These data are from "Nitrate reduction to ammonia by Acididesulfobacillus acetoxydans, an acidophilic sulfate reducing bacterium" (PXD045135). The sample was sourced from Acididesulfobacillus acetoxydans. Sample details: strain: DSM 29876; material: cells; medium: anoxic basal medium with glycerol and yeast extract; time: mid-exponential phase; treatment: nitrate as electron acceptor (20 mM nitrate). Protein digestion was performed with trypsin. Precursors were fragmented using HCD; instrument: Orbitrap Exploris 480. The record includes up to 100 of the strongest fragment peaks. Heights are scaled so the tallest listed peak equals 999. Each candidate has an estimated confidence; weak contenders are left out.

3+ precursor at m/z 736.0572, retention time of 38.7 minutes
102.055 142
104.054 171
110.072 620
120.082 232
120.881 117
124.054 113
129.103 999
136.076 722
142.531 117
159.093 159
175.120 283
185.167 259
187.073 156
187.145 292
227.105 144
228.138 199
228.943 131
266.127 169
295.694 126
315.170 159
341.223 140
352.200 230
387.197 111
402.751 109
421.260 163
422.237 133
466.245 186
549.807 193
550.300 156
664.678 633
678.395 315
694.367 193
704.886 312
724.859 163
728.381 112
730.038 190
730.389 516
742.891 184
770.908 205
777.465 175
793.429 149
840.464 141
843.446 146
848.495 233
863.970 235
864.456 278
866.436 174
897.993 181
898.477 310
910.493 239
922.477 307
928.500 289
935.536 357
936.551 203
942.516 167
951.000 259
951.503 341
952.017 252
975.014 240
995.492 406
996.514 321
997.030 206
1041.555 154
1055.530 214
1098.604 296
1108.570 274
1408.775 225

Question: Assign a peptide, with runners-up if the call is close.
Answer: TIHQELSGELYSAVKEFVR
Confidence: confident
Close rivals: none in contention

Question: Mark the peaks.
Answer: 102.055: immonium E | 110.072: immonium H | 120.082: immonium F | 136.076: immonium Y | 175.120: y_1 | 187.073: internal-GE | 187.145: a_2 | 266.127: internal-HQ | 352.200: b_3 | 421.260: y_3 | 549.807: y_9^2 | 550.300: y_4 | 664.678: y_17^3 | 678.395: y_5 | 730.038: precursor-H2O^3 | 730.389: precursor-NH3^3 | 742.891: y_13^2 | 777.465: y_6 | 848.495: y_7 | 863.970: y_15^2 | 866.436: b_8 | 935.536: y_8 | 995.492: b_9 | 996.514: y_17^2 | 1098.604: y_9 | 1108.570: b_10